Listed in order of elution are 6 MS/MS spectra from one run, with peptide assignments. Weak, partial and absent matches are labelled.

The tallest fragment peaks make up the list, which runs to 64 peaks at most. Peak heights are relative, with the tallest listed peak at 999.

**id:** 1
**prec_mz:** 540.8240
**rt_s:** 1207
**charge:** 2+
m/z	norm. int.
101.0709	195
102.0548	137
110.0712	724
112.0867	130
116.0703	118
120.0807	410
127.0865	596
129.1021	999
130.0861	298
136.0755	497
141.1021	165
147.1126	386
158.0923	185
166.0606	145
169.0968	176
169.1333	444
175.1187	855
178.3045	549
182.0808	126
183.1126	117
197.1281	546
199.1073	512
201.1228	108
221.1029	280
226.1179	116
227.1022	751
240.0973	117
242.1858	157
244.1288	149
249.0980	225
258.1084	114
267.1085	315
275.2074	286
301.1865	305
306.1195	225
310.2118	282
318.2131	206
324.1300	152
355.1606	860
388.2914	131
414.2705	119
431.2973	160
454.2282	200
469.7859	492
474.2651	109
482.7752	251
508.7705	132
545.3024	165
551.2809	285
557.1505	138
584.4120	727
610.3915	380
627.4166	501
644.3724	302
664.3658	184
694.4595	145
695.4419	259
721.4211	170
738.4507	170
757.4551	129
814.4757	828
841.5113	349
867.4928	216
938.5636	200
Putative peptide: [Carbamyl]-VPEQPVIKK [0.50] or VPEQPVIK[Carbamyl]K [0.40]
Measured neutral mass: 1079.633 Da
What each peak is (best match):
ion	m/z
y1+	147.1126
y2+	275.2074
y3+	388.2914
y5+	584.4120
y7+	841.5113
y8+	938.5636
y8++	469.7859
y1-H2O+	129.1021
y1-NH3+	130.0861
y6-NH3+	695.4419
imm. Q	101.0709
imm. E	102.0548

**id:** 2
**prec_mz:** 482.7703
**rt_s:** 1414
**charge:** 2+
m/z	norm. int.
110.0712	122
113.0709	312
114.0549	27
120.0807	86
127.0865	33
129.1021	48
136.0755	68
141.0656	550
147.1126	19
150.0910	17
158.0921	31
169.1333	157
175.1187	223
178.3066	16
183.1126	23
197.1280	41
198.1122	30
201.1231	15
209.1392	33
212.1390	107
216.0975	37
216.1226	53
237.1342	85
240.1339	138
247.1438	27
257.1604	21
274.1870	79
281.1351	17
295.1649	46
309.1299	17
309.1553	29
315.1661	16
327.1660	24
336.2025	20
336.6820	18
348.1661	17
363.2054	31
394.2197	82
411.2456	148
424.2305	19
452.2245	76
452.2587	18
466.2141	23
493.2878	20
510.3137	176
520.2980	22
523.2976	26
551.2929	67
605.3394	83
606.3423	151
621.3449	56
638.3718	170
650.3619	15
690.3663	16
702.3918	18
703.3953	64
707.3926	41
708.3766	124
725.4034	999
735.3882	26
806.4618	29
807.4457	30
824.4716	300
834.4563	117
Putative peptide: [Carbamyl]-PVSQVHVR [0.75]
Measured neutral mass: 963.526 Da
What each peak is:
ion	m/z
y1+	175.1187
y2+	274.1870
y3+	411.2456
y4+	510.3137
y5+	638.3718
y6+	725.4034
y6++	363.2054
y7+	824.4716
b1+	141.0656
b2+	240.1339
b3+	327.1660
y1-NH3+	158.0921
y2-NH3+	257.1604
y3-NH3+	394.2197
y4-NH3+	493.2878
y4-NH3++	247.1438
y5-NH3+	621.3449
y6-H2O+	707.3926
y6-NH3+	708.3766
y7-H2O+	806.4618
y7-NH3+	807.4457
b3-H2O+	309.1553
a1+	113.0709
a2+	212.1390
internal VH-CO	209.1392
internal SQ	216.0975
internal VH	237.1342
internal VSQ	315.1661
internal VHV	336.2025
internal SQVH	452.2245
imm. H	110.0712

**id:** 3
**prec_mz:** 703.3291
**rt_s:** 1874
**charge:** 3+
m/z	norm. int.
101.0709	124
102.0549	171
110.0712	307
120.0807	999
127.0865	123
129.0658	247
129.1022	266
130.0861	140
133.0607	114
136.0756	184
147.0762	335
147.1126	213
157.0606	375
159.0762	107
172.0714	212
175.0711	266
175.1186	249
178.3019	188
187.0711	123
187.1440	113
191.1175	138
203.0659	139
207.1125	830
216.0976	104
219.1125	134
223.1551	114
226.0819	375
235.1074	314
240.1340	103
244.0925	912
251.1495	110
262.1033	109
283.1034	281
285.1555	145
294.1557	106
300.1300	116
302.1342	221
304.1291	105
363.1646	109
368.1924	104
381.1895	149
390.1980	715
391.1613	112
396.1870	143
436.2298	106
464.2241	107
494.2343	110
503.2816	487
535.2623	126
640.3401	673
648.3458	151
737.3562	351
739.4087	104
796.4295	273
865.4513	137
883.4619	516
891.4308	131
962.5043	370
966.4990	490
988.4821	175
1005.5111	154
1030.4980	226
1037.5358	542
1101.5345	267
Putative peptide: SSSFADQGNLAM[Oxidation]SGVHIGGEK [0.99]
Mods: oxidation on M12
Backbone bonds with an ion: 11 of 20
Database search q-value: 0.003
Source protein: Profilin (O3P69_006593, A0AAW0U484)
Species: Scylla paramamosain
Measured neutral mass: 2106.965 Da
Residues whose order the peaks leave open: F4-L10, G18-E20
What each peak is:
ion	m/z
y1+	147.1126
y4+	390.1980
y5+	503.2816
y6+	640.3401
y7+	739.4087
y8+	796.4295
y9+	883.4619
y10+	1030.4980
y11+	1101.5345
b2+	175.0711
b3+	262.1033
y1-H2O+	129.1022
y1-NH3+	130.0861
y9-H2O+	865.4513
y10-CH4SO+	966.4990
y11-CH4SO+	1037.5358
b2-H2O+	157.0606
b3-H2O+	244.0925
b4-H2O+	391.1613
a2+	147.0762
internal AD-CO	159.0762
internal GN	172.0714
internal AD	187.0711
internal FA-CO	191.1175
internal SF-CO	207.1125
internal FA	219.1125
internal HI-CO	223.1551
internal SF	235.1074
internal HI	251.1495
internal GNL	285.1555
internal GVH	294.1557
internal QGN	300.1300
internal SGVH	381.1895
imm. Q	101.0709
imm. E	102.0549
imm. H	110.0712
imm. F	120.0807

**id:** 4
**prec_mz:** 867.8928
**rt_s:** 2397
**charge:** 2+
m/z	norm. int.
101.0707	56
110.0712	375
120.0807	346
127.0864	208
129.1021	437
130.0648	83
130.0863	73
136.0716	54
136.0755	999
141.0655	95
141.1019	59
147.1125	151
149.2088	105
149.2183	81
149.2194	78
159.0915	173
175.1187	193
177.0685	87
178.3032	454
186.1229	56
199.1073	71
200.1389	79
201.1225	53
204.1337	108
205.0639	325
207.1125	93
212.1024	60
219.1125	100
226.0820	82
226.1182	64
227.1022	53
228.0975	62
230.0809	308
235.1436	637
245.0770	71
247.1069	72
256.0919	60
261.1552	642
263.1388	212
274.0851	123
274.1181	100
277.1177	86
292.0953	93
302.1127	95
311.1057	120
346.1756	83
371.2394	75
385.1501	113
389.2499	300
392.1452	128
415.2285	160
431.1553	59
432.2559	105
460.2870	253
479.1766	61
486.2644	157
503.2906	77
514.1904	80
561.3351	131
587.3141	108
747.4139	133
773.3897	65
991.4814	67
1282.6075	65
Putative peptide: unidentified
Measured neutral mass: 1733.771 Da

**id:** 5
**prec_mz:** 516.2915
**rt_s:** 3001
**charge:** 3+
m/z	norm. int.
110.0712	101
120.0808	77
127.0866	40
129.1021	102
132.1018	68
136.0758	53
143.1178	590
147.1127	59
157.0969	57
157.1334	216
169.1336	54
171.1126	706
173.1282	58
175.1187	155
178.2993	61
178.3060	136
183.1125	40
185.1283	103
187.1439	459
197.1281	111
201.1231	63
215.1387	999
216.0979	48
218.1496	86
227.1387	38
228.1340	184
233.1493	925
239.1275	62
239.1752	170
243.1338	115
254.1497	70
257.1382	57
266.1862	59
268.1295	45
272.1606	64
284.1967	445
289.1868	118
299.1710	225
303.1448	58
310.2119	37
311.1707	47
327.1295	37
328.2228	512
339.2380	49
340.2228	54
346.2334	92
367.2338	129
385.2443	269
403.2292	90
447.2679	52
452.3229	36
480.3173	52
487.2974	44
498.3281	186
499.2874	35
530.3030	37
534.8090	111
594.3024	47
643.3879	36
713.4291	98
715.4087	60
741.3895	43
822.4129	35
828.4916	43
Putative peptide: AIVGASLIDIM[Oxidation]TK[Carbamyl]R [0.40]
Measured neutral mass: 1545.853 Da
What each peak is:
ion	m/z
y1+	175.1187
y3+	447.2679
y4+	594.3024
y6+	822.4129
b2+	185.1283
b3+	284.1967
b6+	499.2874
y4-CH4SO+	530.3030
y5-CH4SO+	643.3879
b3-H2O+	266.1862
a2+	157.1334

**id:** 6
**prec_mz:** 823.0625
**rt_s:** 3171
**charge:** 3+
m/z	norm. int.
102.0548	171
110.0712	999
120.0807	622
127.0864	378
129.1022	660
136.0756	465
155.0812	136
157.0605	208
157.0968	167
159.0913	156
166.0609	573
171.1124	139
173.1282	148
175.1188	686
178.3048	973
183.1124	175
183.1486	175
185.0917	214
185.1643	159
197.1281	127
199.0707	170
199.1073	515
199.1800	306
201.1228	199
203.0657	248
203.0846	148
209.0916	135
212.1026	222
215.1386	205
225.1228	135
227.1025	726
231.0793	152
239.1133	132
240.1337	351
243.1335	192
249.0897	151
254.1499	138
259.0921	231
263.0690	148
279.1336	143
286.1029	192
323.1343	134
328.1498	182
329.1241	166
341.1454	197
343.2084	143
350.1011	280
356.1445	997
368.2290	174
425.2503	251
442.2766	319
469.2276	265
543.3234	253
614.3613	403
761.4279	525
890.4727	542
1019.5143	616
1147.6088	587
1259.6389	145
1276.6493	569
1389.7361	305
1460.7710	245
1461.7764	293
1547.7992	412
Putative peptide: SDM[Oxidation]TPEELSALEKEEFATGPLR selected as M+1 [0.98]
Mods: oxidation on M3
Backbone bonds with an ion: 14 of 21
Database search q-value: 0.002
Source protein: Uncharacterized protein (O3P69_019228, A0AAW0SVX3)
Species: Scylla paramamosain
Measured neutral mass: 2466.166 Da (M+1 peak)
Residues whose order the peaks leave open: S1-D2, T4-L8, G19-L21
What each peak is:
ion	m/z
y1+	175.1188
y4+	442.2766
y5+	543.3234
y6+	614.3613
y7+	761.4279
y8+	890.4727
y9+	1019.5143
y10+	1147.6088
y11+	1276.6493
y12+	1389.7361
y13+	1460.7710
y14+	1547.7992
b2+	203.0657
b3+	350.1011
y3-NH3+	368.2290
y4-NH3+	425.2503
b3-CH4SO+	286.1029
internal TPE	328.1498
internal PEE	356.1445
internal PEEL	469.2276
imm. E	102.0548
imm. F	120.0807
y13+ 13C	1461.7764

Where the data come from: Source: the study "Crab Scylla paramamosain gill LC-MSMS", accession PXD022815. This sample is of Scylla paramamosain origin. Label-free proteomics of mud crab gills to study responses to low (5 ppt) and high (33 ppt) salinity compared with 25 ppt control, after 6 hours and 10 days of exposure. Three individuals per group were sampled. Enzyme used for proteolysis: trypsin. Spectra were acquired by HCD fragmentation; the instrument was Orbitrap Fusion Lumos.